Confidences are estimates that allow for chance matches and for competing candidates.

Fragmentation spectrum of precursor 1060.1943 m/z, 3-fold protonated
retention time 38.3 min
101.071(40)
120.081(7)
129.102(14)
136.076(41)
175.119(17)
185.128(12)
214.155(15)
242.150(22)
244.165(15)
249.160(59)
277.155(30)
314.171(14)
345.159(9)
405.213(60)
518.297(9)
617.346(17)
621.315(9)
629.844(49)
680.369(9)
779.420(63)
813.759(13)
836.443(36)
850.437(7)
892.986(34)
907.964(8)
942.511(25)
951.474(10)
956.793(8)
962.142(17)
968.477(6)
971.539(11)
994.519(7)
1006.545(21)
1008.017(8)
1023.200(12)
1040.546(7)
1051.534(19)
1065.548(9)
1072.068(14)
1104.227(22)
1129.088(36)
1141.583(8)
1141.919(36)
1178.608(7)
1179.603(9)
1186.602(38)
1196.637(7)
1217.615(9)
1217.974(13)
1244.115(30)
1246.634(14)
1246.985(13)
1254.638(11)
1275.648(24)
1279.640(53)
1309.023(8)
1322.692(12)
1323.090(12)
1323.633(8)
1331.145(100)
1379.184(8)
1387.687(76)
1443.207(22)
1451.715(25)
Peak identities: y1 at 175.12 | y10^2 at 629.84 | y11^2 at 680.37 | y13^2 at 779.42 | y14^2 at 836.44 | y15^2 at 892.99 | y16^2 at 942.51 | y17^2 at 1006.55 | y18^2 at 1072.07 | y19^2 at 1129.09 | y20^2 at 1186.60 | y21^2 at 1244.12 | y22^2 at 1279.64 | y23^2 at 1331.15 | y24^2 at 1387.69 | y25^2 at 1451.72 | b2 at 277.16 | b3 at 405.21 | b4 at 518.30 | b5 at 621.32 | y24-NH3^2 at 1379.18 | y25-NH3^2 at 1443.21 | a2 at 249.16 | int AL at 185.13 | int LQ-CO at 214.16 | int LQ at 242.15 | int QLC at 345.16 | imm(Q) at 101.07 | imm(F) at 120.08 | imm(Y) at 136.08
Proposed peptide: YLQLCADDNMQVINPTTPAQYFHALRR (99%)
PTMs: none
Formula: C140H216N40O41S2
Backbone bonds with an ion: 16 of 26
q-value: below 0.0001
Protein's organism: Akkermansia muciniphila
Residues whose order the peaks leave open: Y1-L2, P15-T16, P18-R26

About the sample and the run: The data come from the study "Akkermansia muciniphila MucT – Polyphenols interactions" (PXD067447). Derived from Akkermansia muciniphila ATCC BAA-835. Conditions of this sample: strain: MucT (ATCC BAA-835); material: cells; medium: basal medium; treatment: vehicle control; time: 21 h. The proteins were cleaved with trypsin. Fragment spectra were generated by HCD and measured on Orbitrap Exploris 480.